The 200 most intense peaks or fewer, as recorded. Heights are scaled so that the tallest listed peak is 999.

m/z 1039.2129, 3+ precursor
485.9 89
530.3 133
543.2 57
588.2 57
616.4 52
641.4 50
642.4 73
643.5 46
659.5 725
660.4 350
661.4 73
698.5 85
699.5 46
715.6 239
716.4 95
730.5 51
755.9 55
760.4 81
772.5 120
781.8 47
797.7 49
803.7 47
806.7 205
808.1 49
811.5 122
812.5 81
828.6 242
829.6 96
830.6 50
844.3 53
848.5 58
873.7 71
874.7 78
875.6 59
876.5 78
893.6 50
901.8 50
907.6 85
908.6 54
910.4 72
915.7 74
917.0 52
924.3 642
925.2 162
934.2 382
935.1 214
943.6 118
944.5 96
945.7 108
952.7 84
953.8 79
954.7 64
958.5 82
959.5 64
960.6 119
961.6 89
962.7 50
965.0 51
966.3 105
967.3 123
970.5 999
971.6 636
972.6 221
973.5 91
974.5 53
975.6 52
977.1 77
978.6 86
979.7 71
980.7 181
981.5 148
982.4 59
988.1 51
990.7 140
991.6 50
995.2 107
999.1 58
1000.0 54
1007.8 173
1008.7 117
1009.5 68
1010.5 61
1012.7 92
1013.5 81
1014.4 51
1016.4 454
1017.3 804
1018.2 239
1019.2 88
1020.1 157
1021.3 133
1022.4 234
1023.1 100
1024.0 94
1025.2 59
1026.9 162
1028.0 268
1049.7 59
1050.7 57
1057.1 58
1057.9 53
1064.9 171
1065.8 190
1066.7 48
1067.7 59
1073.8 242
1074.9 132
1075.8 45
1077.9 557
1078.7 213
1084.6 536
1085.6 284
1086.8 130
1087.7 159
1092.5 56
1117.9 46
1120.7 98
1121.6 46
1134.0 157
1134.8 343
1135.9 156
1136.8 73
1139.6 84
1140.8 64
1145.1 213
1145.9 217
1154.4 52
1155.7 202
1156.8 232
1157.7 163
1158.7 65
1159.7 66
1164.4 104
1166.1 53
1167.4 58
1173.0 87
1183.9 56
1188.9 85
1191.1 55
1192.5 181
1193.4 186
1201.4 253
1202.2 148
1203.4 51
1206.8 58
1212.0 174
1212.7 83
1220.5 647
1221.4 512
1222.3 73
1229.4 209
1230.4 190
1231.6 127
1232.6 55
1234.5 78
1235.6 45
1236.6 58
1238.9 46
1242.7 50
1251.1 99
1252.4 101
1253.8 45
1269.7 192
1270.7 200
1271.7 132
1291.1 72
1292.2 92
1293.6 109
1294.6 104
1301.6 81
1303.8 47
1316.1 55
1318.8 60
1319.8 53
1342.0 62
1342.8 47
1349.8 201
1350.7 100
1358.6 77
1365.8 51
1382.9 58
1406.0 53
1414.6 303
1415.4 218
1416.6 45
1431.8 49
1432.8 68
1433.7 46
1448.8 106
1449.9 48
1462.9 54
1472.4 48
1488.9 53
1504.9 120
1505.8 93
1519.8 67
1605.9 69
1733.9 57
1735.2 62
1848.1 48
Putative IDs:
* LLNQFVIDNVNSFTQLNANPTIEQLNR (confidence 0.99)
Modifications: none
Chemical formula: C137H219N39O44
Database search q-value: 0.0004
Neutral mass: 3114.617 Da
Order taken from the database: L1-F5, N9-V10, S12-F13, P20-T21, Q24-L25, N26-R27
Annotation:
530.3,y4
659.5,y5
772.5,y6
970.5,y8
485.9,y8++
1084.6,y9
1155.7,y10
1269.7,y11
1382.9,y12
755.9,y13++
806.7,y14++
980.7,y17++
1201.4,y21++
616.4,b5
715.6,b6
828.6,b7
943.6,b8
1156.8,b10
1270.7,b11
1504.9,b13
1605.9,b14
1733.9,b15
924.3,b16++
1016.4,b18++
1073.8,b19++
1173.0,b21++
1229.4,b22++
1414.6,b25++
641.4,y5-H2O
642.4,y5-NH3
811.5,b7-NH3
1007.8,b18-H2O++
1220.5,b22-H2O++
660.4,y5 13C
716.4,b6 13C
812.5,b7-NH3 13C
829.6,b7 13C
971.6,y8 13C
1085.6,y9 13C
1157.7,b10 13C
1271.7,b11 13C
1505.8,b13 13C

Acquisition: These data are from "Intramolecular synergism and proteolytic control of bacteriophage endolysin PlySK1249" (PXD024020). Species listed for the study: Streptococcus agalactiae FSL S3-026 and Streptococcus dysgalactiae subsp. equisimilis SK1249. Digestion enzyme: trypsin. Low-resolution MS/MS; allow 0.5 m/z on fragment masses.